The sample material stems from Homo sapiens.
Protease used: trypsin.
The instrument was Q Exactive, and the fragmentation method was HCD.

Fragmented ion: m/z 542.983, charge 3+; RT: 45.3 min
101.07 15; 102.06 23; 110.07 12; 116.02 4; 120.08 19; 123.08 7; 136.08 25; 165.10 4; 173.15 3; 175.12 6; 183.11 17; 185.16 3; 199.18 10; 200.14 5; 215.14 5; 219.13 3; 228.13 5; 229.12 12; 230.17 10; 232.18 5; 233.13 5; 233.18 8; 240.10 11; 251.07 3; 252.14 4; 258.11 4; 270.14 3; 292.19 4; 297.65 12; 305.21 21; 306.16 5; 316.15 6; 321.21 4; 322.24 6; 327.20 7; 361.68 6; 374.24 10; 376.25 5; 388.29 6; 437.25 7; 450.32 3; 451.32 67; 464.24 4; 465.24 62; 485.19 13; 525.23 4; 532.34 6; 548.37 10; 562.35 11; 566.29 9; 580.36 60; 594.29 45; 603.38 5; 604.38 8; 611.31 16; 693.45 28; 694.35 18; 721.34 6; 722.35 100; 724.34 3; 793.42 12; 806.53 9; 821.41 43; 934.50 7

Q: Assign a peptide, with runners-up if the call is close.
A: [TMTpro]-C[Carbamidomethyl]EQVLIEK[TMTpro] (very high, 99%)

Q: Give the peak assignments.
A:
101.07	Imm-Q
102.06	Imm-E
200.14	internal QV-CO
228.13	internal QV
240.10	internal EQ-H2O
258.11	internal EQ
305.21	tag ion
437.25	a1
451.32	y1
465.24	b1
562.35	y2-H2O
566.29	a2
580.36	y2
594.29	b2
693.45	y3
694.35	a3
722.35	b3
793.42	a4
806.53	y4
821.41	b4
934.50	b5